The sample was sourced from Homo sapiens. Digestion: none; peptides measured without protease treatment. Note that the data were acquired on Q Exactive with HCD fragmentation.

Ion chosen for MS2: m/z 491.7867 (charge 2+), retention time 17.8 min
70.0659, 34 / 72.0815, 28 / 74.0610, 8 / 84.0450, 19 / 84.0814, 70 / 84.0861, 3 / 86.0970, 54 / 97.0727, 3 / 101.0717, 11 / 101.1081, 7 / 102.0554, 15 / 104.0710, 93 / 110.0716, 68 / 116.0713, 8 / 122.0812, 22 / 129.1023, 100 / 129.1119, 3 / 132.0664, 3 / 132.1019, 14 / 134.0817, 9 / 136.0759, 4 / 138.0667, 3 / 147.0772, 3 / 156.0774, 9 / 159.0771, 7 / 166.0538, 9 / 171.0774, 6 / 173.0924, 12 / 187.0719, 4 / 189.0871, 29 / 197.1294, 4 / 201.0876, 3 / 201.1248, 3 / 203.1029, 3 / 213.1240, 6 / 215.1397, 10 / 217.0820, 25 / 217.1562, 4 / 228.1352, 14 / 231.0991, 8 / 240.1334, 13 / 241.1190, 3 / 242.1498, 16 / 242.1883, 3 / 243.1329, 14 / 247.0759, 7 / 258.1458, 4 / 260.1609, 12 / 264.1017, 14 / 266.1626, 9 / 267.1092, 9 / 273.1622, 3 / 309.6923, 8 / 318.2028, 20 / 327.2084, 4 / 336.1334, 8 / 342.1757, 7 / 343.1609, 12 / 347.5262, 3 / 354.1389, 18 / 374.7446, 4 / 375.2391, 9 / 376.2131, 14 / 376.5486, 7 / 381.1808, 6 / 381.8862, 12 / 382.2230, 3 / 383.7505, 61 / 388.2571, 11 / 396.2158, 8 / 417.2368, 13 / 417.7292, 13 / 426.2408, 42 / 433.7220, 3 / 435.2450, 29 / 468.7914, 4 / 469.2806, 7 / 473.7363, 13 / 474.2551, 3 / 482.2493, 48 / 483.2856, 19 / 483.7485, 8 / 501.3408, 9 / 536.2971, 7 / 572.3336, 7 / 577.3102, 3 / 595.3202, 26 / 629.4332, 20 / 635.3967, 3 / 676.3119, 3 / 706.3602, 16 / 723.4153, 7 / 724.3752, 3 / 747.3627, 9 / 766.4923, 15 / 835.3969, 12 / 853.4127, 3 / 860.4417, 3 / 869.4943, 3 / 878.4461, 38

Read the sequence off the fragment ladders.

The precursor appears at m/z 491.7867 with charge 2+; its neutral mass is 981.559 Da.

y series from the C-terminal end, starting value H2O + H+ (19.018):
y1 132.1019: +113.0841 = L/I
y2 260.1609: +128.0590 = Q
y3 388.2571: +128.0962 = K
y4 501.3408: +113.0837 = L/I
y5 629.4332: +128.0924 = K
y6 766.4923: +137.0591 = H
Intact peptide (MH+) less the final y ion: 216.07 = possibly C + L/I, or D + T, or E + S (order not shown)

b series, reading in from the N-terminus, initial value a proton (1.007):
b2 217.0820: +216.0747 = possibly C + L/I, or D + T, or E + S (order not shown)
b3 354.1389: +137.0569 = H
b5 595.3202: +241.1813 = possibly K + L/I (order not shown)
b6 723.4153: +128.0951 = K
Remainder from the last b ion to MH+ minus water: 241.14 = possibly L/I + Q (order not shown)

From these steps alone: {216.0747}HKLKQL. Mass does not tell L from I, so L stands for either.

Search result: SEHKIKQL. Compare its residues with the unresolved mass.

SE weighs 216.075, for the gap of 216.0747.
Whole peptide: calculated 981.561 Da, measured 981.559.

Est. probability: 99%
Matched peaks: 132.1019 y1 | 260.1609 y2 | 388.2571 y3 | 501.3408 y4 | 629.4332 y5 | 766.4923 y6 | 383.7505 y6^2 | 217.0820 b2 | 354.1389 b3 | 595.3202 b5 | 723.4153 b6 | 426.2408 b7^2 | 242.1498 y2-18 | 243.1329 y2-17 | 375.2391 y6-17^2 | 336.1334 b3-18 | 577.3102 b5-18 | 417.2368 b7-18^2 | 417.7292 b7-17^2 | 189.0871 a2 | 84.0450 immonium E-18 | 84.0814 immonium K-17 | 86.0970 immonium L/I | 101.0717 immonium Q | 101.1081 immonium K | 102.0554 immonium E | 110.0716 immonium H